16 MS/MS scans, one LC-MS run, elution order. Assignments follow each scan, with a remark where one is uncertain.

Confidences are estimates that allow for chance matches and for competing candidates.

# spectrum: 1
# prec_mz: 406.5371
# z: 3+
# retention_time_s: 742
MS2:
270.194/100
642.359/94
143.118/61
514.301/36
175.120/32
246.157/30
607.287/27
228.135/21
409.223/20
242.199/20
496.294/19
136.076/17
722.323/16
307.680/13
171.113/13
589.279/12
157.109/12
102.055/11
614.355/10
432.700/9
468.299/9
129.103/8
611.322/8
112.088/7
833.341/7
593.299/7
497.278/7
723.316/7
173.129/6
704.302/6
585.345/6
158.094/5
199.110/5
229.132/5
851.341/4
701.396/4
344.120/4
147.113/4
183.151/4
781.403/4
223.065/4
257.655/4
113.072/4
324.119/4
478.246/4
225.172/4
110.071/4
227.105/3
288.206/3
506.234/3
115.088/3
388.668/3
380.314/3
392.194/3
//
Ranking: {"RLPEDES[Dehydrated]YAR": "60%", "RLPEDE[Dehydrated]SYAR": "30%"}
The fragments leave the site open.
Matched peaks (best match): 270.194 is b2, 175.120 is y1, 246.157 is y2, 607.287 is y5, 409.223 is y3, 242.199 is a2, 496.294 is b4, 136.076 is immonium Y, 722.323 is y6, 589.279 is y5-H2O, 157.109 is y1-H2O, 102.055 is immonium E, 468.299 is a4, 611.322 is b5, 112.088 is immonium R-NH3, 833.341 is y7-H2O, 593.299 is b5-H2O, 704.302 is y6-H2O, 158.094 is y1-NH3, 199.110 is int. PE-CO, 229.132 is y2-NH3, 851.341 is y7, 478.246 is y4, 227.105 is int. PE, 392.194 is y3-NH3

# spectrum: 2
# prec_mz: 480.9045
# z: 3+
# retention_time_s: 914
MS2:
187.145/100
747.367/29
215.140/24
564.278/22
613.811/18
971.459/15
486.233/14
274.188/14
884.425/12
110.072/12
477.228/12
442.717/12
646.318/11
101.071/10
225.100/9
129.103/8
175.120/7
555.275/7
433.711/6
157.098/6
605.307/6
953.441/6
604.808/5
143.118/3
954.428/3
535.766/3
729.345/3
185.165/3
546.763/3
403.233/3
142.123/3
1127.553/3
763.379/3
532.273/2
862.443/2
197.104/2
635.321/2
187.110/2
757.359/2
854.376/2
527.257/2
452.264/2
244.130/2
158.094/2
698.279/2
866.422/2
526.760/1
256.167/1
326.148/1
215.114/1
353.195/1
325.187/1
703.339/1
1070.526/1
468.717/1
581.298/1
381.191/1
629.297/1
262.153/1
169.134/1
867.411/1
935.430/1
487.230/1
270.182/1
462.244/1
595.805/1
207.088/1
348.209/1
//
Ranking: {"PSEQHVQIMESR": "60%"}
Matched peaks: 564.278 is y9²⁺, 110.072 is immonium H, 101.071 is immonium Q, 175.120 is y1, 555.275 is y9-H2O²⁺, 157.098 is a2, 1127.553 is y9, 763.379 is y6, 862.443 is y7, 635.321 is y5, 158.094 is y1-NH3, 262.153 is y2

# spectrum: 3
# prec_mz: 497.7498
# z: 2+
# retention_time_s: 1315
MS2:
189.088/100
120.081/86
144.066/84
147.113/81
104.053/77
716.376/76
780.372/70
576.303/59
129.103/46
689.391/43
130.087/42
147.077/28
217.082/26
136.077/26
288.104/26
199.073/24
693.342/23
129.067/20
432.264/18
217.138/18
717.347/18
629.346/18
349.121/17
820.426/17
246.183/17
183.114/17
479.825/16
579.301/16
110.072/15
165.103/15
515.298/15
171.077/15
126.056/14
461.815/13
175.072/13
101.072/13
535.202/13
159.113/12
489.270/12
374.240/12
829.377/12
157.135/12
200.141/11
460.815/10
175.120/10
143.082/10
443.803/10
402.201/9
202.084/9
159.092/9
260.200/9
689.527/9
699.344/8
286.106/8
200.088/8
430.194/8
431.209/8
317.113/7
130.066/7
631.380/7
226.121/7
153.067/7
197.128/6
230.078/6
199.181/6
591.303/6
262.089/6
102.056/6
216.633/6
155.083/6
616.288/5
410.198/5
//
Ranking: {"SSMLSN[Deamidated]NIK": "95%"}
Matched peaks: 147.113 is y1, 104.053 is immonium M, 576.303 is y5, 129.103 is y1-H2O, 689.391 is y6, 130.087 is y1-NH3, 147.077 is a2, 288.104 is b3-H2O, 820.426 is y7, 175.072 is b2, 489.270 is y4, 374.240 is y3, 402.201 is y7-NH3²⁺, 260.200 is y2, 430.194 is int. LSN[Deamidated]N, 317.113 is int. SN[Deamidated]N

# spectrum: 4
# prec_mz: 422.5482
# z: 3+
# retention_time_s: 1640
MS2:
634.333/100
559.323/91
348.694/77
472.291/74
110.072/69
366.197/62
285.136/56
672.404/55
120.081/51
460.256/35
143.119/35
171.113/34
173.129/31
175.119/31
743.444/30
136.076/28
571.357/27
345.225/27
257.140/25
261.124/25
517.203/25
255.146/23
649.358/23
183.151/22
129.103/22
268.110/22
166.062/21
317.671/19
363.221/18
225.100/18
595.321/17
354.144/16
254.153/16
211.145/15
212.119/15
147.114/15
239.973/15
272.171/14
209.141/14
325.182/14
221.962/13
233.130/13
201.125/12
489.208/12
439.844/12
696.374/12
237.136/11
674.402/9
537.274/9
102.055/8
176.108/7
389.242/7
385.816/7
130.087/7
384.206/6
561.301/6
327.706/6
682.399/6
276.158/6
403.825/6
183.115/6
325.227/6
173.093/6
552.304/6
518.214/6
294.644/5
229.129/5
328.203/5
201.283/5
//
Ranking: {"HSEYVPYIEK picked at isotope +1": "98%"}
Matched peaks: 110.072 is immonium H, 136.076 is immonium Y, 517.203 is b4, 649.358 is y5, 129.103 is y1-H2O, 225.100 is b2, 354.144 is b3, 147.114 is y1, 325.182 is y5²⁺, 489.208 is a4, 102.055 is immonium E, 389.242 is y3, 130.087 is y1-NH3, 276.158 is y2, 552.304 is y4

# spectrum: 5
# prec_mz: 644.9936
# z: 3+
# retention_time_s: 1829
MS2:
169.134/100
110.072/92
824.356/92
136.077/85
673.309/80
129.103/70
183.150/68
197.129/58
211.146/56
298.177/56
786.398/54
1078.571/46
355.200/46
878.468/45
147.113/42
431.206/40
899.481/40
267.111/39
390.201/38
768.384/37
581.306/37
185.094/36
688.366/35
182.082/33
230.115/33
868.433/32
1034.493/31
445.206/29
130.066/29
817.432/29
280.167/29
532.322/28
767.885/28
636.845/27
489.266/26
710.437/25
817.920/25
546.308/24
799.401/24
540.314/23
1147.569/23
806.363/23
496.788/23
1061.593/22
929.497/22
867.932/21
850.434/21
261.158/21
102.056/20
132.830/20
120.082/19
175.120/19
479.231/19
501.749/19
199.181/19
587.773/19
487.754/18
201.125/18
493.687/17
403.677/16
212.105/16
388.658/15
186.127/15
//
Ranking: {"HELNTN[Deamidated]GGPIIIGHSMGGK": "75%", "HELN[Deamidated]TNGGPIIIGHSMGGK": "10%"}
The fragments leave the site open.
Matched peaks (best match): 110.072 is immonium H, 824.356 is b8, 673.309 is y7, 129.103 is y1-H2O, 786.398 is y8, 147.113 is y1, 899.481 is y9, 267.111 is b2, 768.384 is y8-H2O, 1034.493 is b10, 546.308 is y11-H2O²⁺, 1147.569 is b11, 261.158 is y3, 102.056 is immonium E, 479.231 is y5, 403.677 is b8-H2O²⁺, 212.105 is int. GGP

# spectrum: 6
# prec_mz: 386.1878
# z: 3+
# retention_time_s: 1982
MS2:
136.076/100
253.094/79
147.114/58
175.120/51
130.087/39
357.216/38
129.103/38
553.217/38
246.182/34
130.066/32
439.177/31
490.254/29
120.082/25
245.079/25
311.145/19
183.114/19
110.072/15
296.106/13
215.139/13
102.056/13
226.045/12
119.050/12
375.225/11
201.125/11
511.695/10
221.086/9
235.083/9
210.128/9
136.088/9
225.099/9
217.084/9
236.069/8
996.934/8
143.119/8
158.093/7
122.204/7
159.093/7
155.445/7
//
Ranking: {"DHWNLDEVK picked at isotope +1": "99%"}
Matched peaks: 253.094 is b2, 147.114 is y1, 130.087 is y1-NH3, 357.216 is y3-H2O, 129.103 is y1-H2O, 553.217 is b4, 246.182 is y2, 439.177 is b3, 490.254 is y4, 245.079 is int. DE, 110.072 is immonium H, 102.056 is immonium E, 375.225 is y3, 235.083 is b2-H2O, 225.099 is a2, 217.084 is int. DE-CO, 159.093 is immonium W

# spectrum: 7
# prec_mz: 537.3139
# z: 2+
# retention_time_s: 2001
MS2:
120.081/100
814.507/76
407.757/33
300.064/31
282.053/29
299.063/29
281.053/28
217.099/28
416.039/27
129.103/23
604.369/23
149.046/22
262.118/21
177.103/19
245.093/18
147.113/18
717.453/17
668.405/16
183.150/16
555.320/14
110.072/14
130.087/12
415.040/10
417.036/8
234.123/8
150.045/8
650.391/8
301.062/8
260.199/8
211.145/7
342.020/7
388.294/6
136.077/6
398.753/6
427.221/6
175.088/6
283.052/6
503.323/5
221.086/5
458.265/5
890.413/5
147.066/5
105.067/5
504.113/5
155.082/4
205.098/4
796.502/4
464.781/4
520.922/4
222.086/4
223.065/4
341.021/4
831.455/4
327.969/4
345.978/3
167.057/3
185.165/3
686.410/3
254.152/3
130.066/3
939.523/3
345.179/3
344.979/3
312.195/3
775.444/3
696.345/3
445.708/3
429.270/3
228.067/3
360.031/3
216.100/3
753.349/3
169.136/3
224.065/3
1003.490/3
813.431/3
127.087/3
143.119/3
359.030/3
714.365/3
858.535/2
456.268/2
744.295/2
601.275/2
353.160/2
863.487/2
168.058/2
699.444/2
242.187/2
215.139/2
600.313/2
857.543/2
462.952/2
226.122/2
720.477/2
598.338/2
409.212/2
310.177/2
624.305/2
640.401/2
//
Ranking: {"SQHFTIVLK picked at isotope +1": "70%"}
Matched peaks: 120.081 is immonium F, 129.103 is y1-H2O, 147.113 is y1, 110.072 is immonium H, 130.087 is y1-NH3, 260.199 is y2, 696.345 is b6-H2O, 429.270 is y7²⁺, 216.100 is b2, 813.431 is b7, 714.365 is b6, 601.275 is b5, 353.160 is b3, 242.187 is y2-H2O, 857.543 is y7, 720.477 is y6

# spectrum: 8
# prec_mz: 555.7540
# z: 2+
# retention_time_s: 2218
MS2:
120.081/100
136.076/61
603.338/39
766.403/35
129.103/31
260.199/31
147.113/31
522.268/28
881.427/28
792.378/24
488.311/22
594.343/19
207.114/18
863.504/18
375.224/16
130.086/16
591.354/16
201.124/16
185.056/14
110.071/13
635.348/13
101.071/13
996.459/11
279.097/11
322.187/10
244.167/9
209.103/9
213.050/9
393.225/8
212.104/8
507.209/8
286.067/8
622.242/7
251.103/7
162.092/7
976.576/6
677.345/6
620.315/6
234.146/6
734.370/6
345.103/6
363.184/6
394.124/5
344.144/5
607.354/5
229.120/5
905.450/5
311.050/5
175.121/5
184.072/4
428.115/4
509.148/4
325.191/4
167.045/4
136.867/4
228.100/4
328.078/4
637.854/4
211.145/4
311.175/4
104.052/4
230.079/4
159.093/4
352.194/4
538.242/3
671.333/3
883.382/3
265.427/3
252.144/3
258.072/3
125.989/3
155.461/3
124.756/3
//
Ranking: {"NN[Deamidated]DYDLDLK": "90%", "N[Deamidated]NDYDLDLK": "10%"}
The fragments leave the site open.
Matched peaks (best match): 136.076 is immonium Y, 603.338 is y5, 766.403 is y6, 129.103 is y1-H2O, 260.199 is y2, 147.113 is y1, 881.427 is y7, 488.311 is y4, 375.224 is y3, 130.086 is y1-NH3, 996.459 is y8, 213.050 is b2-NH3, 507.209 is int. DYDL, 345.103 is b3, 394.124 is int. N[Deamidated]DY, 328.078 is b3-NH3, 230.079 is b2

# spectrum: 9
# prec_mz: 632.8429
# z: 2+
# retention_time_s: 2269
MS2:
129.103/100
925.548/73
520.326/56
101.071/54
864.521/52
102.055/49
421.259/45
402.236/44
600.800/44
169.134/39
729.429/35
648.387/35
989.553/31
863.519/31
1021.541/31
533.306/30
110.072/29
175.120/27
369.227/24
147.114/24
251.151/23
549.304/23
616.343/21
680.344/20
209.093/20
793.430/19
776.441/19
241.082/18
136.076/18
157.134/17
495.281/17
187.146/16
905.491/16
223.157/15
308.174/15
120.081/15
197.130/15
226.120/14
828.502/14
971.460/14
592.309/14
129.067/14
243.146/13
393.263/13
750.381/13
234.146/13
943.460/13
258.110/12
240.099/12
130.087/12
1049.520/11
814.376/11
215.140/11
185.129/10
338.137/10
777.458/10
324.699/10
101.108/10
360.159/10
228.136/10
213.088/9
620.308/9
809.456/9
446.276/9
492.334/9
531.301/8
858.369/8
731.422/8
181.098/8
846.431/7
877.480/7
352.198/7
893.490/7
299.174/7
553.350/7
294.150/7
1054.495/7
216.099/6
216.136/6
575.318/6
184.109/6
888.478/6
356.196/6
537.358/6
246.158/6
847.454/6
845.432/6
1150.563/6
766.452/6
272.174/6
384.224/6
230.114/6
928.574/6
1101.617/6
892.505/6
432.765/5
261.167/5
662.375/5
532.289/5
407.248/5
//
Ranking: {"KNPDFIFPASK picked at isotope +1": "90%"}
Matched peaks: 129.103 is y1-H2O, 402.236 is y4, 1021.541 is y9, 147.114 is y1, 549.304 is y5, 120.081 is immonium F, 226.120 is b2-NH3, 243.146 is b2, 234.146 is y2, 130.087 is y1-NH3, 101.108 is a1, 809.456 is y7, 531.301 is y5-H2O, 846.431 is b7-NH3 isotope, 216.136 is y2-H2O, 845.432 is b7-NH3, 384.224 is y4-H2O

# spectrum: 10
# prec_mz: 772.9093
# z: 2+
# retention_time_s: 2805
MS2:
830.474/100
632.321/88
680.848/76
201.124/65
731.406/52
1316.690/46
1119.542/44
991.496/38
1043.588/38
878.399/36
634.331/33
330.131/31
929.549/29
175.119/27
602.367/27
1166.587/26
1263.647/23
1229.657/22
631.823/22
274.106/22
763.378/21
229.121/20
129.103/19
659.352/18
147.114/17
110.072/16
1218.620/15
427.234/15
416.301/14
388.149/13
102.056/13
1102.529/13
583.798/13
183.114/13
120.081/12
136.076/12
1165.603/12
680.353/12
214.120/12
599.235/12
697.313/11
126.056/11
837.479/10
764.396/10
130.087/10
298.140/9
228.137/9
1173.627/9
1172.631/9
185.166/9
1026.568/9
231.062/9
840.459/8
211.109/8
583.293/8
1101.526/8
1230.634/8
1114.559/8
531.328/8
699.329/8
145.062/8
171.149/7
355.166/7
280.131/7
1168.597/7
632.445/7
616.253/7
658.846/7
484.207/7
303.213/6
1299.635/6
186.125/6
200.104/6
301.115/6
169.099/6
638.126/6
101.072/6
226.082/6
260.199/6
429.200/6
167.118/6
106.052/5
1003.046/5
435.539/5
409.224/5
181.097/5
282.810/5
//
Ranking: {"EVSGENVVEADLKR": "90%"}
Matched peaks: 830.474 is y7, 201.124 is a2, 731.406 is y6, 1316.690 is y12, 1043.588 is y9, 929.549 is y8, 175.119 is y1, 602.367 is y5, 1229.657 is y11, 274.106 is int. SGE, 229.121 is b2, 416.301 is y3, 388.149 is int. SGEN, 102.056 is a1, 599.235 is b6-NH3, 697.313 is b7-H2O, 764.396 is parent-NH3²⁺, 298.140 is b3-H2O, 1173.627 is y10 isotope, 1172.631 is y10, 1026.568 is y9-NH3, 211.109 is b2-H2O, 531.328 is y4, 355.166 is b4-H2O, 616.253 is b6, 658.846 is y12²⁺, 484.207 is b5-H2O, 303.213 is y2, 1299.635 is y12-NH3, 301.115 is int. GEN, 429.200 is int. EADL

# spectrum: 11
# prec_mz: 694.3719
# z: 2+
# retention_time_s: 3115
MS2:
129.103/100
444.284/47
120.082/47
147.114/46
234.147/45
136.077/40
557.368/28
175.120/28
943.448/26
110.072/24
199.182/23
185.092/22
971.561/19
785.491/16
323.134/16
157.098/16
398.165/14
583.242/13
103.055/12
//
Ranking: {"GDDKWIDLPISK picked at isotope +1": "99%"}
Matched peaks: 129.103 is y1-H2O, 444.284 is y4, 147.114 is y1, 234.147 is y2, 557.368 is y5, 943.448 is b8, 971.561 is y8, 785.491 is y7, 398.165 is b4-H2O

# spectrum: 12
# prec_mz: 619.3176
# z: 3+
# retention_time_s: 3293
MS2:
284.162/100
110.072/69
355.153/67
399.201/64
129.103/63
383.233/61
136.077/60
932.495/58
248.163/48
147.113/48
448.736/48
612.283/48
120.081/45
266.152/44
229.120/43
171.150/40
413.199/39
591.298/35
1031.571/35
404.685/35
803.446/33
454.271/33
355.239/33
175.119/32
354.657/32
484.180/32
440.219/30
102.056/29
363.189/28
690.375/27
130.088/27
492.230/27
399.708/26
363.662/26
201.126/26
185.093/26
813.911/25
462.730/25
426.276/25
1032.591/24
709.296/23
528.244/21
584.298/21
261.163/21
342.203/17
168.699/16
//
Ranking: {"RN[Ammonia-loss]DDKNVVEIVVEDTK": "70%"}
Matched peaks: 355.153 is b6-NH3²⁺, 129.103 is y1-H2O, 932.495 is y8, 248.163 is y2, 147.113 is y1, 612.283 is b5, 229.120 is int. VE, 413.199 is b7²⁺, 591.298 is y5, 1031.571 is y9, 404.685 is b7-NH3²⁺, 803.446 is y7, 354.657 is b6-H2O²⁺, 484.180 is b4, 102.056 is immonium E, 363.189 is y3, 690.375 is y6, 130.088 is y1-NH3, 492.230 is y4, 363.662 is b6²⁺, 201.126 is int. VE-CO, 462.730 is b8²⁺, 709.296 is b6-NH3, 342.203 is int. VEI

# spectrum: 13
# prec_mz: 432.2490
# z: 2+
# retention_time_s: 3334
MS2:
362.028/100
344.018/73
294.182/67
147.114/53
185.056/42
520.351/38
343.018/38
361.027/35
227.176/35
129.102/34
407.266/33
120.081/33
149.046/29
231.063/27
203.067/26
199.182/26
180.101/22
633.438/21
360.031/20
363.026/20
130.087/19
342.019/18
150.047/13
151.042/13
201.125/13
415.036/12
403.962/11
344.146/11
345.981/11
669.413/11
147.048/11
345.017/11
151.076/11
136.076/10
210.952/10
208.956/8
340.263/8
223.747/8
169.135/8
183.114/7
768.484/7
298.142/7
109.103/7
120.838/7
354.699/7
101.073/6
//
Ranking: {"DDIILFK": "99%"}
Matched peaks: 294.182 is y2, 147.114 is y1, 520.351 is y4, 129.102 is y1-H2O, 407.266 is y3, 120.081 is immonium F, 231.063 is b2, 203.067 is a2, 633.438 is y5, 130.087 is y1-NH3, 344.146 is b3, 340.263 is int. IIL

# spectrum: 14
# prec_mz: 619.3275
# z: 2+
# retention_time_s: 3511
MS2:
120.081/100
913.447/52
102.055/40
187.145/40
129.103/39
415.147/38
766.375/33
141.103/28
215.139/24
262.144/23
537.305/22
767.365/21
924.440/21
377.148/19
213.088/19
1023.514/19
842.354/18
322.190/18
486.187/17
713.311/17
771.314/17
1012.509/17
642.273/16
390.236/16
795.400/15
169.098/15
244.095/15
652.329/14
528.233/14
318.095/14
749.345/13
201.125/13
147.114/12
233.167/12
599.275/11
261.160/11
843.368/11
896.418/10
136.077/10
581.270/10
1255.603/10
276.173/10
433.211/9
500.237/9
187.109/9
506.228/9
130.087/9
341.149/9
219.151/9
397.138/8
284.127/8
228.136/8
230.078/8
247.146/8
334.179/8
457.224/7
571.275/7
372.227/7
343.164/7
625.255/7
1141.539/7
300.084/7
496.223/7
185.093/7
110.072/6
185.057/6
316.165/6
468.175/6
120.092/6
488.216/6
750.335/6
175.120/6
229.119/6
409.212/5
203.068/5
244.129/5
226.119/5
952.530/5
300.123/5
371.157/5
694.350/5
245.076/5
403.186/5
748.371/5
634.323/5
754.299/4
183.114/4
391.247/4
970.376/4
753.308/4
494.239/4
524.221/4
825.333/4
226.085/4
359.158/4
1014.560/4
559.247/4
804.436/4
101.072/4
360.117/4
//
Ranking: {"TLVETLSGDFR": "98%"}
Matched peaks: 120.081 is immonium F, 102.055 is immonium E, 187.145 is a2, 215.139 is b2, 924.440 is y8, 1023.514 is y9, 322.190 is y2, 795.400 is y7, 581.270 is y5, 175.120 is y1, 694.350 is y6, 494.239 is y4

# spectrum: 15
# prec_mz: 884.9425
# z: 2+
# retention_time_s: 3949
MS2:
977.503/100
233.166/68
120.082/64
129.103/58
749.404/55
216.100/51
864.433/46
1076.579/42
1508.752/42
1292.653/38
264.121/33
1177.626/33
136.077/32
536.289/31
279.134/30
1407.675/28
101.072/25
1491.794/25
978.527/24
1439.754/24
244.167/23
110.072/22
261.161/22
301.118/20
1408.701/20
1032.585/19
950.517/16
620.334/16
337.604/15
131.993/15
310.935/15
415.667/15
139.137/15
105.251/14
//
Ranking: {"LFTDDTVLDNVTRPY": "99%"}
Matched peaks: 977.503 is y8, 233.166 is a2, 120.082 is immonium F, 749.404 is y6, 864.433 is y7, 1076.579 is y9, 1508.752 is y13, 1292.653 is y11, 1177.626 is y10, 136.077 is immonium Y, 536.289 is y4, 279.134 is y2, 1407.675 is y12, 261.161 is b2

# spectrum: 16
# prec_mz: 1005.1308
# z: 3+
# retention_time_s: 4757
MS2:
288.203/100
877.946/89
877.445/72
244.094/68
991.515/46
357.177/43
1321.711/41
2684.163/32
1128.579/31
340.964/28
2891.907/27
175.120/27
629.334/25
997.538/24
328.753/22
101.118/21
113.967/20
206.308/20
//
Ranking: {"NELEADDM[Oxidation]EPVPLNDWHFNVDLDIR picked at isotope +1": "90%"}
Matched peaks: 288.203 is y2, 877.946 is y14²⁺ isotope, 877.445 is y14²⁺, 244.094 is b2, 991.515 is y8, 357.177 is b3, 1128.579 is y9, 175.120 is y1

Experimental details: The origin of the sample is Saccharomyces cerevisiae. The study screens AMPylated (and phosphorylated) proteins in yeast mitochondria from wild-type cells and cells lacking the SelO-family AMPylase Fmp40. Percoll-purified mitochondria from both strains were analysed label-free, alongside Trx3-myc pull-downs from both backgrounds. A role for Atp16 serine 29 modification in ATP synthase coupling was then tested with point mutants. Recorded for this sample: material: mitochondria; genotype: wild type; method: Orbitrap Exploris 480, DDA positive mode. Cleaved with trypsin. The method of fragmentation was HCD.